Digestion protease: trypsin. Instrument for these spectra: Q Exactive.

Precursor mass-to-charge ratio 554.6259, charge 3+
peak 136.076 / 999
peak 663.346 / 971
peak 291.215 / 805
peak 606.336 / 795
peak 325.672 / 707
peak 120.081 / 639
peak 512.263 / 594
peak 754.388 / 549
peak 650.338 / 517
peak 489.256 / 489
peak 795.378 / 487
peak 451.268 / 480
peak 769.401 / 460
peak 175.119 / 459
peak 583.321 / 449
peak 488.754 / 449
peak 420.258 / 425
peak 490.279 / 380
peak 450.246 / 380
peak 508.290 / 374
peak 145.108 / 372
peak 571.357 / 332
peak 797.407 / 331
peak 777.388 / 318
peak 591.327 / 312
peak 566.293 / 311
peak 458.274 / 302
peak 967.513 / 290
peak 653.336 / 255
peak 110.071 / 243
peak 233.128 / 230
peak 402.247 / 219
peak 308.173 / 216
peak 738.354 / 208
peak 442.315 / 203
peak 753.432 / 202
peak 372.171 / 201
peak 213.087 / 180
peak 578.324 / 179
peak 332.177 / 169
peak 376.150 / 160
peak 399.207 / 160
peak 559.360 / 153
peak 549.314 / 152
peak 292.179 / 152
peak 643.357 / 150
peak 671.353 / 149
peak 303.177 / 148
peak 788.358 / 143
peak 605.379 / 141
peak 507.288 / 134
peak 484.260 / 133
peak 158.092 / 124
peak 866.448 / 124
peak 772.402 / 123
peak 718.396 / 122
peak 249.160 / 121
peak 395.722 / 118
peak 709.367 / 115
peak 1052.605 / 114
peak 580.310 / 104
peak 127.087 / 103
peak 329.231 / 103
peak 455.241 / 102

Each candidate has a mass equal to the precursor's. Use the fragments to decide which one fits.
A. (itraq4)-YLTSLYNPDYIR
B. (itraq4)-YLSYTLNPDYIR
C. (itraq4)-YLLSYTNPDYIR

B

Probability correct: 99%
Fragment matches: 175.119 -> y1; 451.268 -> y3; 566.293 -> y4; 663.346 -> y5; 332.177 -> y5^2; 777.388 -> y6; 308.173 -> b1; 508.290 -> b3; 671.353 -> b4; 772.402 -> b5; 158.092 -> y1-17; 490.279 -> b3-18; 653.336 -> b4-18; 754.388 -> b5-18; 643.357 -> a4; 376.150 -> internal PDY; 136.076 -> immonium Y; 145.108 -> tag ion